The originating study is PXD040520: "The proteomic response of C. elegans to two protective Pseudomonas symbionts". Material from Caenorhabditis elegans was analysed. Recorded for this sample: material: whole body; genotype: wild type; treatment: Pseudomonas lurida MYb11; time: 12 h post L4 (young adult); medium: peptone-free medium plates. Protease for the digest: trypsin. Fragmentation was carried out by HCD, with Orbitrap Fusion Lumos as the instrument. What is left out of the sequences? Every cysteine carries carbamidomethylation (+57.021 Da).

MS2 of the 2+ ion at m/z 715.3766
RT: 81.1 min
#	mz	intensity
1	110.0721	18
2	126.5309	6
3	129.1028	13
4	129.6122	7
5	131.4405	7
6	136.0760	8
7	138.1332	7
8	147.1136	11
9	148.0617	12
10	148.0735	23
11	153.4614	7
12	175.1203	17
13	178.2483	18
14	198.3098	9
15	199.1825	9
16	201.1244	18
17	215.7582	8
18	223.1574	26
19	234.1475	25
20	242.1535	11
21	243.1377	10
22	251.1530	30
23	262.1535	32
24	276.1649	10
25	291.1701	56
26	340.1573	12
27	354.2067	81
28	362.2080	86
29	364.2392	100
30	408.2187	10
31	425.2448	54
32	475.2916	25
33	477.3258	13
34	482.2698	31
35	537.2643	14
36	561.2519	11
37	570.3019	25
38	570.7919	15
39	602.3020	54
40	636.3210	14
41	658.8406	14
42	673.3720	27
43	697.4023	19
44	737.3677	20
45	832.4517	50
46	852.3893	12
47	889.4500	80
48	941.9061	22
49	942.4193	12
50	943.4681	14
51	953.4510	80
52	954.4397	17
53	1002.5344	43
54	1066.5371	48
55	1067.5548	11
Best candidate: LLHITDTGVGM[+15.9949]TR (confidence 99%)
Modified residues: oxidation on M11
Formula: C60H104N18O20S
Bonds covered: 9 of 12
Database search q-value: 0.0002
Protein: Endoplasmin homolog (enpl-1, Q22235)
Organism: Caenorhabditis elegans
Assigned peaks: y1 at 175.1203; y2 at 276.1649; y6 at 636.3210; y7 at 737.3677; y8 at 852.3893; y9 at 953.4510; y10 at 1066.5371; y11 2+ at 602.3020; y12 2+ at 658.8406; b3 at 364.2392; b4 at 477.3258; y7-CH4SO at 673.3720; y9-CH4SO at 889.4500; y10-CH4SO at 1002.5344; y11-CH4SO 2+ at 570.3019; a2 at 199.1825; Imm-H at 110.0721